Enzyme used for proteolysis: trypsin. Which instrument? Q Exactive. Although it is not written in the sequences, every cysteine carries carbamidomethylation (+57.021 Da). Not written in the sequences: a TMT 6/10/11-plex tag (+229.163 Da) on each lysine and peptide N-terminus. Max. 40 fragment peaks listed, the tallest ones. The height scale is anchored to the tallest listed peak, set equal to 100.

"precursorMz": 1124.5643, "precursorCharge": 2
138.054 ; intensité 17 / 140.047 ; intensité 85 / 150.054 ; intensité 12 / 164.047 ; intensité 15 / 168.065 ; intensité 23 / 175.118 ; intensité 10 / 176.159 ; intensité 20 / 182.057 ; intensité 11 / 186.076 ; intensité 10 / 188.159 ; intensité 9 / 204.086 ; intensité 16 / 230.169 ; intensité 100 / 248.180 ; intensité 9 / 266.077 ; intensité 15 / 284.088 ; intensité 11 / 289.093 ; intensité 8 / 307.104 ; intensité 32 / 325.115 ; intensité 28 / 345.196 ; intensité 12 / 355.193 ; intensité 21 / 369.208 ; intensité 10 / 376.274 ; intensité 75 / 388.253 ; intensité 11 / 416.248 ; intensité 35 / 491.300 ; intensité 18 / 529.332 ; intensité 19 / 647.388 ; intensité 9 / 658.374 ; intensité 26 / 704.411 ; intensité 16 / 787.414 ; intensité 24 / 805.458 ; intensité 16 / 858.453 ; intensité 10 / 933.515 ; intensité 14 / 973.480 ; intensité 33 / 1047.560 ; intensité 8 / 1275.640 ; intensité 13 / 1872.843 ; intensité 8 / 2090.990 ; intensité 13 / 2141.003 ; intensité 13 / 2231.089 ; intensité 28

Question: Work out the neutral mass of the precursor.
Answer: That works out to 2247.114 Da: (m/z − 1.00728) × 2.

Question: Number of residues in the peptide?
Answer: Residue count: 17.

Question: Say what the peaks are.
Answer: 376.274 is y1; 491.300 is y2; 647.388 is y4; 704.411 is y5; 805.458 is y6; 933.515 is y8; 1047.560 is y9; 1275.640 is y11; 416.248 is b1; 529.332 is b2; 658.374 is b3; 787.414 is b4; 858.453 is b5; 973.480 is b6; 1872.843 is b16; 388.253 is a1; 230.169 is intact tag

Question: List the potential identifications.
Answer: WLEEADNNNGATGGVDK
Match confidence: almost certain

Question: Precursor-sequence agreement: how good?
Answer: The theoretical m/z is 1124.5659, which gives an error of -1.5 ppm.

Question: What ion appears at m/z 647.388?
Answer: Identity of m/z 647.388: y4 - the last 4 residues (GVDK), charge 1+.

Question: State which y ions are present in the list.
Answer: y1, y2, y4, y5, y6, y8, y9 and y11.